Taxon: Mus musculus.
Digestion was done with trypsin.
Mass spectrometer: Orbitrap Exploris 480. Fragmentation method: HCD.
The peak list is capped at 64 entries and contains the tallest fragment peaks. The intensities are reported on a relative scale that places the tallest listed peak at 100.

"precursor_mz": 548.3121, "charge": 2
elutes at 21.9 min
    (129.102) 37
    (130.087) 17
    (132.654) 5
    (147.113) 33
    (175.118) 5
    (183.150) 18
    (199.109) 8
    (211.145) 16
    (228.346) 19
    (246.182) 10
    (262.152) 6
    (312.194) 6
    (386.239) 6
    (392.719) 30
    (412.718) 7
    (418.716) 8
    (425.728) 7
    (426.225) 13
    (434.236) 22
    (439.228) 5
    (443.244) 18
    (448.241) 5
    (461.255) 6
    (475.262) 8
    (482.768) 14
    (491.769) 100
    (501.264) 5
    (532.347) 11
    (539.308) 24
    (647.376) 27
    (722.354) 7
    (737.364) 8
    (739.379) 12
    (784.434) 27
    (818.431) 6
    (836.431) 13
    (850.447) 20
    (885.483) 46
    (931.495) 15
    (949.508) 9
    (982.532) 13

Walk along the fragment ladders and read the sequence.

Neutral precursor mass: 1094.610 Da, from m/z 548.3121 at charge 2+.

From a start of water plus a proton (19.018), the y ions read from the C-terminal end:
y1 147.113: +128.095 = K
y2 246.182: +99.069 = V
y(n) 532.347: +286.165 = a gap of unknown composition
y(n) 647.376: +115.029 = D
y(n) 784.434: +137.058 = H
y(n) 885.483: +101.049 = T
y(n) 982.532: +97.049 = P
MH+ exceeds the last y ion by 113.08, corresponding to L/I

From a start of one proton (1.007), the b ions read from the N-terminal end:
b2 211.145: +210.138 = a gap that fits L/I + P (order open)
b3 312.194: +101.049 = T
b(n) 722.354: +410.160 = a gap of unknown composition
b(n) 850.447: +128.093 = K
b(n) 949.508: +99.061 = V
Subtracting water and the last b ion from MH+: 128.10 = K

Given the precursor mass, the b ion at 722.354 and the y ion at 532.347 break bonds that are 158.08 apart: a gap that fits A + S, or G + T (order open)

The steps fix LPTHD<gap 158.08>KVK, where a mass stands for residues that they leave open. Any L could be I.

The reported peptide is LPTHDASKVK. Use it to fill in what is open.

The gap of 158.08 is AS, calculated 158.069.
Calculated mass 1094.608 Da; observed 1094.610 Da.

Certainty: 0.99
Ions assigned: 147.11 is y(1) +K, 246.18 is y(2) +V, 532.35 is y(5) +ASK, 647.38 is y(6) +D, 784.43 is y(7) +H, 392.72 is y(7)++, 885.48 is y(8) +T, 443.24 is y(8)++, 982.53 is y(9) +P, 491.77 is y(9)++, 211.15 is b(2) +LP, 312.19 is b(3) +T, 722.35 is b(7), 850.45 is b(8) +K, 425.73 is b(8)++, 949.51 is b(9) +V, 475.26 is b(9)++, 129.10 is y(1)-H2O, 130.09 is y(1)-NH3, 434.24 is y(8)-H2O++, 482.77 is y(9)-H2O++, 931.50 is b(9)-H2O, 183.15 is a(2), 539.31 is precursor-H2O++, 199.11 is int. PT, 386.24 is int. ASKV